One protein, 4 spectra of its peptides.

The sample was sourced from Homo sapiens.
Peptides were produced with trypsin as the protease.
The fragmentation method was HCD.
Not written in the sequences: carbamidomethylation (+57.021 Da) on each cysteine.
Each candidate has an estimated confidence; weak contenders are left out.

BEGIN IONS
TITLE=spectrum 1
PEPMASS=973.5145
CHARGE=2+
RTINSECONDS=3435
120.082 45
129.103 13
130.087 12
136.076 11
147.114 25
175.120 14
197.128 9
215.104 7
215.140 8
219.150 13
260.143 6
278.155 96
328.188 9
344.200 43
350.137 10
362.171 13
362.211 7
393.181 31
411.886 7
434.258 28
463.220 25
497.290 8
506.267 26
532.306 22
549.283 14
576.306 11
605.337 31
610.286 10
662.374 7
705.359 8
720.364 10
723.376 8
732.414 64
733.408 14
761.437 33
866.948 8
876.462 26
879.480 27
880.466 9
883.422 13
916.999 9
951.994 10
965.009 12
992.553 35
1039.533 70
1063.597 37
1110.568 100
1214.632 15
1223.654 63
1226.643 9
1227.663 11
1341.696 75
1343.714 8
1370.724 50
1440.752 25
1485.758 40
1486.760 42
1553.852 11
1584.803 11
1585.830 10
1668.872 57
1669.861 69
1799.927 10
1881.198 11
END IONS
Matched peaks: 175.120 [y1 +R]; 434.258 [y3 +MK]; 549.283 [y4 +D]; 662.374 [y5 +L]; 761.437 [y6 +V]; 876.462 [y7 +D]; 1039.533 [y8 +Y]; 1110.568 [y9 +A]; 1223.654 [y10 +L]; 1370.724 [y11 +F]; 1485.758 [y12 +D]; 1584.803 [y13 +V]; 215.140 [b2 +IT]; 362.211 [b3 +F]; 576.306 [b5 +VD]; 723.376 [b6 +F]; 197.128 [b2-H2O]; 344.200 [b3-H2O]; 705.359 [b6-H2O]; 965.009 [precursor-NH3++]; 328.188 [DVL internal]; 350.137 [AYD internal]; 362.171 [FVD internal]; 463.220 [TFVD internal]; 120.082 [F immonium]; 136.076 [Y immonium]; 1486.760 [y12 13C]
Best candidate: ITFVDFLAYDVLDMKR
P(correct): 99%

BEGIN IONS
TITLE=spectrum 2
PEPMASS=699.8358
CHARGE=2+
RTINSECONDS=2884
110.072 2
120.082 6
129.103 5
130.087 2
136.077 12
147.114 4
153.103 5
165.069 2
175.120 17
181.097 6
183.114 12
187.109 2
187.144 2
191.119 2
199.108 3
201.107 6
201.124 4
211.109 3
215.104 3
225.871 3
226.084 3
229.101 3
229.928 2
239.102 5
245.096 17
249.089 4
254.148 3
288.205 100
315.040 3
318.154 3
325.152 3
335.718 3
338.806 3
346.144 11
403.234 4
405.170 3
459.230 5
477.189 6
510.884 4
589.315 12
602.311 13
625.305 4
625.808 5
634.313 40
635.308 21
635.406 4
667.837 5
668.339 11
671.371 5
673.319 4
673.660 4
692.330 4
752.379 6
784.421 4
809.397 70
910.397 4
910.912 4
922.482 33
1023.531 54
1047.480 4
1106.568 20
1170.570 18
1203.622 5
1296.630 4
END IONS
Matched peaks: 175.120 [y1 +R]; 288.205 [y2 +I]; 403.234 [y3 +D]; 589.315 [y4 +W]; 752.379 [y5 +Y]; 809.397 [y6 +G]; 922.482 [y7 +L]; 1023.531 [y8 +T]; 1170.570 [y9 +M(+15.99)]; 634.313 [y10++ +P]; 229.101 [b2 +MP]; 477.189 [b4 +M(+15.99)T]; 1106.568 [y9-CH4SO]; 1203.622 [y10-CH4SO]; 602.311 [y10-CH4SO++]; 625.305 [y10-H2O++]; 625.808 [y10-NH3++]; 201.107 [a2]; 667.837 [precursor-CH4SO++]; 245.096 [PM(+15.99) internal]; 249.089 [M(+15.99)T internal]; 346.144 [PM(+15.99)T internal]; 459.230 [PM(+15.99)TL internal]; 136.077 [Y immonium]
Best candidate: MPM(+15.99)TLGYWDIR
P(correct): 99%

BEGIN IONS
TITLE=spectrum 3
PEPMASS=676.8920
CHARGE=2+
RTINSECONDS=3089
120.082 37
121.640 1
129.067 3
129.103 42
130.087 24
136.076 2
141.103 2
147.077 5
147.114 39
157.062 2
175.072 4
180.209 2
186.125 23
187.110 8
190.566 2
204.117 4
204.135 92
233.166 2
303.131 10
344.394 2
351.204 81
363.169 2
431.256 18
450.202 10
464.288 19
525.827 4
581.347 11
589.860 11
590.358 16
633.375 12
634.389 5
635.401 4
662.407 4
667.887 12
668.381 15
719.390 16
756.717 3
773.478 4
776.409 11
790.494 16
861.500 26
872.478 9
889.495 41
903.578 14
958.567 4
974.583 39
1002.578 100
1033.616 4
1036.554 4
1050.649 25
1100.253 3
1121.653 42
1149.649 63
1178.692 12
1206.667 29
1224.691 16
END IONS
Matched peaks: 147.114 [y1 +K]; 204.135 [y2 +G]; 351.204 [y3 +F]; 464.288 [y4 +L]; 634.389 [y6 +GL]; 790.494 [y7 +R]; 903.578 [y8 +L]; 1050.649 [y9 +F]; 525.827 [y9++]; 589.860 [y10++ +Q]; 633.375 [y11++ +S]; 175.072 [b2 +SS]; 303.131 [b3 +Q]; 450.202 [b4 +F]; 719.390 [b6 +LR]; 776.409 [b7 +G]; 889.495 [b8 +L]; 1002.578 [b9 +L]; 1149.649 [b10 +F]; 1206.667 [b11 +G]; 129.103 [y1-H2O]; 130.087 [y1-NH3]; 186.125 [y2-H2O]; 187.110 [y2-NH3]; 773.478 [y7-NH3]; 1033.616 [y9-NH3]; 581.347 [y10-NH3++]; 157.062 [b2-H2O]; 872.478 [b8-NH3]; 147.077 [a2]; 861.500 [a8]; 974.583 [a9]; 1121.653 [a10]; 667.887 [precursor-H2O++]; 668.381 [precursor-NH3++]; 363.169 [SQF internal]; 120.082 [F immonium]; 590.358 [y10++ 13C]
Best candidate: SSQFLRGLLFGK
P(correct): 99%

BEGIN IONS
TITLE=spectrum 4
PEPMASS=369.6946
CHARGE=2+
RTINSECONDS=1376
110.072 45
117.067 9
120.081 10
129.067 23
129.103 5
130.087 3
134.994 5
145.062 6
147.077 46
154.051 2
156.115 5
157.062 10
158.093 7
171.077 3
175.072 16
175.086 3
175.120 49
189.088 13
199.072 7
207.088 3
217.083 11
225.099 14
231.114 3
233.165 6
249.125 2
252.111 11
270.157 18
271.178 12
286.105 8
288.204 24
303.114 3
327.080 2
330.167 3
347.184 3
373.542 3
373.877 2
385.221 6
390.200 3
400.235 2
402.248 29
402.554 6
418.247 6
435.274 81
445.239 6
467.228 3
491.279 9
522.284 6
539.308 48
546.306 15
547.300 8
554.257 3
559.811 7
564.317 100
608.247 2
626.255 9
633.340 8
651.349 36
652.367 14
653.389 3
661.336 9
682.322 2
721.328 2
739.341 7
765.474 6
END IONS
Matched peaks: 175.120 [y1 +R]; 288.204 [y2 +L]; 435.274 [y3 +F]; 564.317 [y4 +Q(+0.98)]; 651.349 [y5 +S]; 175.072 [b2 +SS]; 158.093 [y1-NH3]; 271.178 [y2-NH3]; 418.247 [y3-NH3]; 546.306 [y4-H2O]; 633.340 [y5-H2O]; 157.062 [b2-H2O]; 286.105 [b3-H2O]; 147.077 [a2]; 189.088 [SQ(+0.98)-CO internal]; 199.072 [SQ(+0.98)-H2O internal]; 217.083 [SQ(+0.98) internal]; 120.081 [F immonium]
Best candidate: SSQ(+0.98)FLR
P(correct): 99%

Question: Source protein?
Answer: Glutathione S-transferase Mu 5 (GSTM5, P46439).

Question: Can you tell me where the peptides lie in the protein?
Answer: MPMTLGYWDIR (1-11), ITFVDFLAYDVLDMKR (153-168), SSQFLR (200-205), SSQFLRGLLFGK (200-211).

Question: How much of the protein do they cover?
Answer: Coverage 18% (39/218 residues).